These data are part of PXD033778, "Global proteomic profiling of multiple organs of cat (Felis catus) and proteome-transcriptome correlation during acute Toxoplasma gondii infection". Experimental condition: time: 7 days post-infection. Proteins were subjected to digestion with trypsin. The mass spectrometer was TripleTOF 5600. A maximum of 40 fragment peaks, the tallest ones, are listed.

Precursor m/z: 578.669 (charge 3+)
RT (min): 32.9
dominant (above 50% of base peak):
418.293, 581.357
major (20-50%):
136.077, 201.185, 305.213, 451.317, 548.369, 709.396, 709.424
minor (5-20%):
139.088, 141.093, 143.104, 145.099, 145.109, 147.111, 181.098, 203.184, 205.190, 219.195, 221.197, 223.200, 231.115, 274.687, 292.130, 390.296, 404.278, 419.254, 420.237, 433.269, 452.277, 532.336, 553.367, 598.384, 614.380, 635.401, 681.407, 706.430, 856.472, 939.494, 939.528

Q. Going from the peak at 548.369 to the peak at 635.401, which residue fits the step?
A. Spacing 87.032 -> serine (S), residue mass 87.032.

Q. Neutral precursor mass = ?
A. Using (m/z − 1.00728) × 3, the mass is 1732.985 Da.

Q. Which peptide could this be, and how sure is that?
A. [iTRAQ8plex]-IYQFTAASPK[iTRAQ8plex] [very strong, 99%]

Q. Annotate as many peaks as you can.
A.
mz,ion
451.317,y(1)+
548.369,y(2)+
274.687,y(2)++
635.401,y(3)+
706.430,y(4)+
418.293,b(1)+
581.357,b(2)+
709.424,b(3)+
856.472,b(4)+
939.528,b(5)-H2O+
390.296,a(1)+
553.367,a(2)+
681.407,a(3)+
292.130,internal YQ
136.077,imm Y
305.213,whole tag

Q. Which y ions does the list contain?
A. y1, y2, y3 and y4.

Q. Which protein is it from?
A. Src kinase-associated phosphoprotein 2 (SKAP2, A0ABI7Y5G1), residues 301 to 310.

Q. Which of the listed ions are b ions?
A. b1, b2, b3 and b4.